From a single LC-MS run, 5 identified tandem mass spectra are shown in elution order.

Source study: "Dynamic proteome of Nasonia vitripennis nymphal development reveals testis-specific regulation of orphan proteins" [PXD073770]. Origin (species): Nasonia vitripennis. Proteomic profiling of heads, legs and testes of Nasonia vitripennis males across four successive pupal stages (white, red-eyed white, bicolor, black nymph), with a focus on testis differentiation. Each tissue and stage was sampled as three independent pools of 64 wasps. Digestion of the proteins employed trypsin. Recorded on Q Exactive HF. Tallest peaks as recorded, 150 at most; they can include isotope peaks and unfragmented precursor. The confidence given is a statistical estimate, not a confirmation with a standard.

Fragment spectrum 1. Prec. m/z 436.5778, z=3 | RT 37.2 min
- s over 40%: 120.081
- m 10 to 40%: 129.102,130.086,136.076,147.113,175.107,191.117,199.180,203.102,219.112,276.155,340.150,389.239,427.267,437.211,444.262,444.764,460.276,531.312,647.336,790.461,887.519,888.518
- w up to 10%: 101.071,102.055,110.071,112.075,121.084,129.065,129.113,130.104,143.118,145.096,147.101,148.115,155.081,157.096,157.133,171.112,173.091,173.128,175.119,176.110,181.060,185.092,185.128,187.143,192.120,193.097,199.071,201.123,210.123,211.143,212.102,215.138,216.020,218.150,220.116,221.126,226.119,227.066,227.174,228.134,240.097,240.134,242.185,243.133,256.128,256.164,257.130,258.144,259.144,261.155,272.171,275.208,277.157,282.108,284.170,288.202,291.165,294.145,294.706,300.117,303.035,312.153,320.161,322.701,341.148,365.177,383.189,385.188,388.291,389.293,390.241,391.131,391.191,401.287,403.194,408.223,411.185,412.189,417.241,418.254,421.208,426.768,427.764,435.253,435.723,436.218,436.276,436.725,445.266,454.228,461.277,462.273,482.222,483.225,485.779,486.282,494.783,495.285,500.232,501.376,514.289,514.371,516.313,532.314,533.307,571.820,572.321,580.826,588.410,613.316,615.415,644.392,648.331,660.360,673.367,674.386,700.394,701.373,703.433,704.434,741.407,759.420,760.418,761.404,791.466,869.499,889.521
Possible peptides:
1) FATTPSDSLLKK [99%]
Calculated mass: 1306.7133 Da
Mass error: -1.3 ppm
Order not fixed by the main ion series: none
Assigned peaks: imm(F) 120.081, y8++ 444.262, a2 191.117, y8 887.519, y1-H2O 129.102, y1 147.113, y1-NH3 130.086, y8++ iso1 444.764, b2 219.112, y8 iso1 888.518, internal-LL-CO 199.180, internal-TT 203.102, y7 790.461, internal-TT-CO 175.107, imm(F) iso1 121.084, internal-PS-CO 157.096, internal-PS 185.092, y3 388.291, y9++ 494.783, internal-SL 201.123, y2 275.208, y5 588.410, y6 703.433, y9-H2O++ 485.779, y8++ iso2 445.266, internal-SL-CO 173.128, y9++ iso1 495.285, a2 iso1 192.120, internal-LL 227.174, internal-PSD 300.117, internal-AT 173.091, y8 iso2 889.521, b4-H2O 403.194, internal-PSDSLL 613.316, internal-AT-CO 145.096, y11-H2O++ 571.820, internal-LK 242.185, y7 iso1 791.466, y5++ 294.706, internal-PSDSL 500.232, internal-AT-H2O 155.081, y9-H2O++ iso1 486.282, y6 iso1 704.434, internal-PSD-H2O 282.108, y3 iso1 389.293, y4 501.376, b2 iso1 220.116, y1 iso1 148.115, y8-H2O 869.499, y1-H2O iso1 130.104, y11-H2O++ iso1 572.321, y11++ 580.826, b3 320.161, b4 421.208, internal-TT-CO iso1 176.110

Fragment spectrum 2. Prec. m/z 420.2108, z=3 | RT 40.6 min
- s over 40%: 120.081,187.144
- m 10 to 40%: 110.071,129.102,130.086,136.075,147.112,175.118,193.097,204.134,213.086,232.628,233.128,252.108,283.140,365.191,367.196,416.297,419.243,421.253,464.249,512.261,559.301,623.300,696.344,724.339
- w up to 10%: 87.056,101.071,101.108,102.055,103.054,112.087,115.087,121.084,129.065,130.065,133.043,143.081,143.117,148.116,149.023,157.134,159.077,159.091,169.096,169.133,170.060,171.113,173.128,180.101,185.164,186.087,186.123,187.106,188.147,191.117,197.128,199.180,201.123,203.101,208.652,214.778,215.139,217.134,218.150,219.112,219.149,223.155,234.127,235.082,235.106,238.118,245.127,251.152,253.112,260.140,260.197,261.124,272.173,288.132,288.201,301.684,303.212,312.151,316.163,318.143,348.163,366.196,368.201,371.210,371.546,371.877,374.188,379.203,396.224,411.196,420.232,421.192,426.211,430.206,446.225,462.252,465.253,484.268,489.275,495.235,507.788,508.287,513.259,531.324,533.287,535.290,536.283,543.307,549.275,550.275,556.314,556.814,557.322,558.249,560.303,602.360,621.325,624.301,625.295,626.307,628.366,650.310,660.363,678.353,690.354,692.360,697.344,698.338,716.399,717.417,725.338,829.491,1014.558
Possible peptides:
1) NHIFPDAPYGK [99%]
Calculated mass: 1257.6142 Da
Mass error: -2.9 ppm
Protein match: Cytochrome c oxidase subunit VIb (A0A7M7LNL4)
Position in protein: 132-142
Order not fixed by the main ion series: N1-H2
Assigned peaks: imm(F) 120.081, y1-H2O 129.102, imm(Y) 136.075, b3 365.191, y4 464.249, b4 512.261, y1 147.112, b2 252.108, y2 204.134, y4++ 232.628, internal-PD 213.086, imm(H) 110.071, y3 367.196, internal-PY-CO 233.128, y1-NH3 130.086, b6 724.339, a6 696.344, b4 iso1 513.259, imm(F) iso1 121.084, b3 iso1 366.196, y4 iso1 465.253, internal-PY 261.124, y5 535.290, a1 87.056, a6 iso1 697.344, y6 650.310, y2-H2O 186.123, b3-NH3 348.163, b4-NH3 495.235, b2-NH3 235.082, b6 iso1 725.338, internal-HI 251.152, internal-PYG 318.143, y3 iso1 368.201, internal-AP 169.096, imm(K) 101.108, internal-HI-CO 223.155, y7++ 374.188, y1 iso1 148.116, y2-NH3 187.106, a4 484.268, b2 iso1 253.112
Looks chimeric with: FPGQLNADLRK (3+), giving b2 245.127, y2 303.212, y3 416.297, b4 430.206, y4 531.324, y5 602.360, y6 716.399, y7 829.491

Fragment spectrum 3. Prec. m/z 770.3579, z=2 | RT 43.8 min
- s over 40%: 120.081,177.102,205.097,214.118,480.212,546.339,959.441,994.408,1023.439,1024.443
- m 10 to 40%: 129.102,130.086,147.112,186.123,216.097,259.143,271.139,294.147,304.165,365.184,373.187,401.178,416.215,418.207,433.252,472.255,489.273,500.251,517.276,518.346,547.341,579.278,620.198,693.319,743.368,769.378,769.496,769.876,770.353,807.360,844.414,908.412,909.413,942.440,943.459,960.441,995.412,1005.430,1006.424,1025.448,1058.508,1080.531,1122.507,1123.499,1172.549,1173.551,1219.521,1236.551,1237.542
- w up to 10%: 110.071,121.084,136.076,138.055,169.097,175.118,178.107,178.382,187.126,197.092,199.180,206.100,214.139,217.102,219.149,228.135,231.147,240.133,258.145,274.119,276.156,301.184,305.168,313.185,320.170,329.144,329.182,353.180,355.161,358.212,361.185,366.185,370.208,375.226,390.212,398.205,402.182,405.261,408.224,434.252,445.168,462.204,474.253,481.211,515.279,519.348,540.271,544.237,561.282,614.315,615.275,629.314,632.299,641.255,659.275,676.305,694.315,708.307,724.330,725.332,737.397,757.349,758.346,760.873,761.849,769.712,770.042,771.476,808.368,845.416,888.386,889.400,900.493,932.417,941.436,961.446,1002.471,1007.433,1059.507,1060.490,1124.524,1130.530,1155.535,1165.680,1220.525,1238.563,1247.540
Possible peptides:
1) GFVNVDTNNVDAM[+15.9949]K [99%]
Calculated mass: 1538.7035 Da
Mass error: -1.5 ppm
Protein match: Uncharacterized protein (100119862, A0A7M7GAV4)
Position in protein: 445-458
Order not fixed by the main ion series: G1-F2
Assigned peaks: b2 205.097, y9 1023.439, a2 177.102, y9-CH4SO 959.441, internal-VN 214.118, y4 480.212, imm(F) 120.081, y9 iso1 1024.443, y11 1236.551, b3 304.165, y10 1122.507, internal-VN-CO 186.123, y1 147.112, y3 365.184, y8 908.412, b4 418.207, y1-H2O 129.102, y11-CH4SO 1172.549, y9-CH4SO iso1 960.441, y2 294.147, y8 iso1 909.413, parent++ 770.353, internal-TN 216.097, y10-CH4SO 1058.508, y8-CH4SO 844.414, y7 807.360, b4-NH3 401.178, y4-CH4SO 416.215, y9-H2O 1005.430, b5-NH3 500.251, b5 517.276, y6 693.319, y9 iso2 1025.448, y5 579.278, y11-CH4SO iso1 1173.551, y11-NH3 1219.521, y7-CH4SO 743.368, y9-H2O iso1 1006.424, y1-NH3 130.086, y10-CH4SO iso1 1059.507, y4 iso1 481.211, a4 390.212, y9-H2O iso2 1007.433, b2 iso1 206.100, y7 iso1 808.368, y11-NH3 iso1 1220.525, internal-NVD 329.144, b6-NH3 615.275, internal-TN iso1 217.102, y8-CH4SO iso1 845.416, y3-CH4SO 301.184, internal-DTNN 445.168, internal-VNV 313.185, y5-CH4SO 515.279, y9-CH4SO iso2 961.446, internal-FVN 361.185, y3 iso1 366.185, b4-NH3 iso1 402.182, b3 iso1 305.168, parent-NH3++ 761.849, a2 iso1 178.107, imm(F) iso1 121.084, b6 632.299, internal-VN-CO iso1 187.126, y4-H2O 462.204

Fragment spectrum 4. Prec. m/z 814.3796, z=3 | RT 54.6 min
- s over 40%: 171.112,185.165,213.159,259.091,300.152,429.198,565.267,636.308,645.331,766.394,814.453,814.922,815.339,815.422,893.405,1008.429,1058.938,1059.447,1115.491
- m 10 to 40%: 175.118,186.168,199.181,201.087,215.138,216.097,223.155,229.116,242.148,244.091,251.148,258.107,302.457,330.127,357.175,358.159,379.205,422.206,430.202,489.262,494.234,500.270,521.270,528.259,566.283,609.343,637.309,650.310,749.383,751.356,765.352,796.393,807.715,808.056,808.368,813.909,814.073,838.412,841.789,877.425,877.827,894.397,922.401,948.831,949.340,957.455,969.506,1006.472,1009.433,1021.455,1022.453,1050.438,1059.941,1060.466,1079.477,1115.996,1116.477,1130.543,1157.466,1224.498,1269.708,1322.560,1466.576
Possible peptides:
1) ENHAQVQDVGEDLEQVEVM[+15.9949]QK [90%]
Calculated mass: 2440.1176 Da
Mass error: -0.3 ppm
Order not fixed by the main ion series: E1-N2, H3-D8, G10-D12, M19-K21
Assigned peaks: y7 877.425, y13-H2O++ 751.356, b2 244.091, y5 650.310, y3 422.206, y6 749.383, y4 521.270, b9 1021.455, a2 216.097, b8 922.401, parent-H2O+++ 808.368, b9 iso1 1022.453, b12 1322.560, y8 1006.472, a8 894.397, b10-H2O 1060.466

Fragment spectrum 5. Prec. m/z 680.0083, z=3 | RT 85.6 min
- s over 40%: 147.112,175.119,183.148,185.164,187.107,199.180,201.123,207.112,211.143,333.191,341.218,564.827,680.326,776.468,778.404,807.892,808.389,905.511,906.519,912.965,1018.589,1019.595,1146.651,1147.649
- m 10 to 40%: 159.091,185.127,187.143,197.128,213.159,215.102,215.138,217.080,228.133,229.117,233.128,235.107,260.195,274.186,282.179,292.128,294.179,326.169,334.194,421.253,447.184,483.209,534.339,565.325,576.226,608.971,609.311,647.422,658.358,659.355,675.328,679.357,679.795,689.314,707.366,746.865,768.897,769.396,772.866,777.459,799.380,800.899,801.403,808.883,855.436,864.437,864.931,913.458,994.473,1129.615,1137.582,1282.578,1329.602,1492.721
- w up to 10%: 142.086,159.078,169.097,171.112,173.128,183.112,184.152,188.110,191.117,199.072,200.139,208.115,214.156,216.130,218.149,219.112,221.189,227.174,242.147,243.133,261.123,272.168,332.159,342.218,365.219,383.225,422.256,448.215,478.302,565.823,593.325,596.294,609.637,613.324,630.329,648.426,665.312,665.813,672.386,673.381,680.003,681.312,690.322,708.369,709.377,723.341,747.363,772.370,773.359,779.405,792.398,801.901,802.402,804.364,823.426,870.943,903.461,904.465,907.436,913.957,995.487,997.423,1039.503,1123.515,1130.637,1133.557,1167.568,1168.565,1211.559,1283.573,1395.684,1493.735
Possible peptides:
1) LLPYADELESEANDFLAK [90%]
Calculated mass: 2036.9943 Da
Mass error: +4.3 ppm
Protein match: Proteasome activator complex subunit 4 (A0A7M7J081)
Position in protein: 49-66
Order not fixed by the main ion series: P3-L8, F15-L16
Assigned peaks: y1 147.112, a2 199.180, y2-NH3 201.123, y7 778.404, y9 994.473, y6 707.366, b2 227.174, y7 iso1 779.405, y10 1123.515, y2 218.149, y6 iso1 708.369, y4 478.302, y2-H2O 200.139, y8 907.436, parent+++ 680.003, y6 iso2 709.377, y5 593.325
Looks chimeric with: IVQLEELLFVR (2+), giving y1 175.119, b2 213.159, y2 274.186, b3 341.218, y3 421.253, y4 534.339, y5 647.422, y8 1018.589, y9 1146.651